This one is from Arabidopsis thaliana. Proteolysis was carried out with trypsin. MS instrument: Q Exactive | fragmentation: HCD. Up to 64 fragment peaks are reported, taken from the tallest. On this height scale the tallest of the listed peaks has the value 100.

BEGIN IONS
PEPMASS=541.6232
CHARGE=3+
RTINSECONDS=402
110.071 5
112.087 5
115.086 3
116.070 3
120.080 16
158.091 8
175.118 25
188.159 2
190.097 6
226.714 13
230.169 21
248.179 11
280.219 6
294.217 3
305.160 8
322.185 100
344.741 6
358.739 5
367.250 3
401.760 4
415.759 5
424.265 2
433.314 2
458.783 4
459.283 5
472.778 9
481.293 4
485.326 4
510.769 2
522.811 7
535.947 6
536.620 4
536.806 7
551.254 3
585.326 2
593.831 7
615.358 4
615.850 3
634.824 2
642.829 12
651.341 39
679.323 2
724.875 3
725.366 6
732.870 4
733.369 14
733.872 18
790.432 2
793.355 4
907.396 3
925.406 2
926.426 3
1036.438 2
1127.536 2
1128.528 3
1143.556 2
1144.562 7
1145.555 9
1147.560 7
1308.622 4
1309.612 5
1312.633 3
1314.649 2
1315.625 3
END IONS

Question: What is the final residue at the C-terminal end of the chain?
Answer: R = arginine.

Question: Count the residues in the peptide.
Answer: It contains 9 residues.

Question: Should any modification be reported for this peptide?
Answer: Reportable modification: yes; a TMT 6/10/11-plex tag on the N-terminus and a TMT 6/10/11-plex tag on K1.

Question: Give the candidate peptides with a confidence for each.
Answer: [+229.1629]-K[+229.1629]ENNQNDFR
Match probability: 0.99
Other contenders: nothing close

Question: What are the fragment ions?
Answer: 112.09 = R-NH3 immonium, 120.08 = F immonium, 158.09 = y1-NH3, 175.12 = y1, 230.17 = intact tag, 294.22 = b1^2, 305.16 = y2-NH3, 322.19 = y2, 358.74 = b2^2, 415.76 = b3^2, 472.78 = b4^2, 535.95 = precursor-NH3^3, 536.81 = b5^2, 551.25 = y4, 593.83 = b6^2, 642.83 = b7-NH3^2, 651.34 = b7^2, 724.88 = b8^2, 725.37 = b8^2 isotope, 793.36 = y6, 907.40 = y7, 1036.44 = y8